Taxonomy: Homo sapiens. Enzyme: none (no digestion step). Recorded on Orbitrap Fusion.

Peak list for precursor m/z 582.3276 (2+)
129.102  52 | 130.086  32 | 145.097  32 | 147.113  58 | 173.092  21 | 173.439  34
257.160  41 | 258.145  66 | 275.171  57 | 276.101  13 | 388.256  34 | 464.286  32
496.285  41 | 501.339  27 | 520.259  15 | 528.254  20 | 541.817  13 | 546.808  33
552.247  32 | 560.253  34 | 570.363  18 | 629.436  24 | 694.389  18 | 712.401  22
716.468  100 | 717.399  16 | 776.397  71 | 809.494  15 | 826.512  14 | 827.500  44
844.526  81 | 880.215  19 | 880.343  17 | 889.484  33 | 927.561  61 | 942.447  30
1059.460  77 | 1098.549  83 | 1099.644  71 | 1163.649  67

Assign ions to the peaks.
y_1 = 147.113, y_2 = 275.171, y_3 = 388.256, y_4 = 501.339, y_5 = 629.436, y_6 = 716.468, y_7 = 844.526, y_8(2+) = 496.285, y_9(2+) = 546.808, b_2 = 173.092, b_7 = 776.397, b_8 = 889.484, y_1-H2O = 129.102, y_1-NH3 = 130.086, y_2-H2O = 257.160, y_2-NH3 = 258.145, y_7-H2O = 826.512, y_7-NH3 = 827.500, y_8-CH4SO = 927.561, y_8-CH4SO(2+) = 464.286, b_7-CH4SO = 712.401, a_2 = 145.097, precursor = 1163.649, int(M[+15.9949]Q) = 276.101

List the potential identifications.
ATM[+15.9949]QSKLIQK 0.99

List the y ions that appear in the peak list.
y1, y2, y3, y4, y5, y6, y7, y8 and y9.